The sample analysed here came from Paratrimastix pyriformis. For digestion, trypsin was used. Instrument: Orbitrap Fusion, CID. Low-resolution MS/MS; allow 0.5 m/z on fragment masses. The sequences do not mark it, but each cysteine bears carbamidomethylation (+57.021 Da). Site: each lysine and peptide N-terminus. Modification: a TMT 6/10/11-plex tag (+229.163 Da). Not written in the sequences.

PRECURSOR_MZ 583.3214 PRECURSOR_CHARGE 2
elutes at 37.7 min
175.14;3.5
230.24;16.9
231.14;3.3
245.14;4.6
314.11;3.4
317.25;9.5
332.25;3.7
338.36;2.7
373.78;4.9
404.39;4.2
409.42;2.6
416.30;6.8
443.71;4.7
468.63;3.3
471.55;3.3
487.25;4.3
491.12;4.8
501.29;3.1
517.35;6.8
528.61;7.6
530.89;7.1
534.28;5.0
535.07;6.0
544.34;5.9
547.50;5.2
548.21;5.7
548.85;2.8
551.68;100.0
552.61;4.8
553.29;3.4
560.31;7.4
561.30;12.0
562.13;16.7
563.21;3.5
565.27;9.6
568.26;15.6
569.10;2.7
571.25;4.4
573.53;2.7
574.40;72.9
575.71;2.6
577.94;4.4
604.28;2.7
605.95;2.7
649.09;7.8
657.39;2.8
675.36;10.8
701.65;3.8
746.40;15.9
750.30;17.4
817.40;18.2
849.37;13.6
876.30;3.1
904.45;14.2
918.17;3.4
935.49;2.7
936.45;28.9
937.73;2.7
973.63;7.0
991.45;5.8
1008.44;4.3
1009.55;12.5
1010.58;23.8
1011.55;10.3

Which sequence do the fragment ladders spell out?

In neutral form, the 2+ precursor at m/z 583.3214 has a mass of 1164.628 Da.

With water plus a proton (19.018) as the starting point, the y ladder from the C-terminus reads:
y1 175.14: +156.12 = R
y ion 491.12: +315.98 = possibly C(+57.02) + R (order not shown)
y ion 562.13: +71.01 = A
y ion 750.30: +188.17 = possibly G + M, or S + T (order not shown)
y ion 849.37: +99.07 = V
Gap from the last y ion to MH+: 316.27 = S with the terminal +229.16

Starting from a proton (1.007), the b series reads from the N-terminus:
b1 317.25: +316.24 = S with the terminal +229.16
b2 416.30: +99.05 = V
b3 517.35: +101.05 = T
b4 604.28: +86.93 = S
b5 675.36: +71.08 = A
b6 746.40: +71.04 = A
b7 817.40: +71.00 = A
b8 904.45: +87.05 = S
b9 991.45: +87.00 = S
Going from the last b ion to the whole peptide (MH+ minus water): 156.17 = R

Result: SVTSAAASSR, 1164.630 Da (calculated).

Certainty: very strong, 99%
Peak annotations: parent-H2O++ 574.40, b7 817.40, y8 750.30, y6 562.13, b6 746.40, b8 904.45, y9 849.37, b5 675.36, b1 317.25, b3 517.35, b2 416.30, y6-H2O 544.34, b9 991.45, y5 491.12, y2-NH3 245.14, y1 175.14, y6 isotope 563.21, b5-H2O 657.39, b4 604.28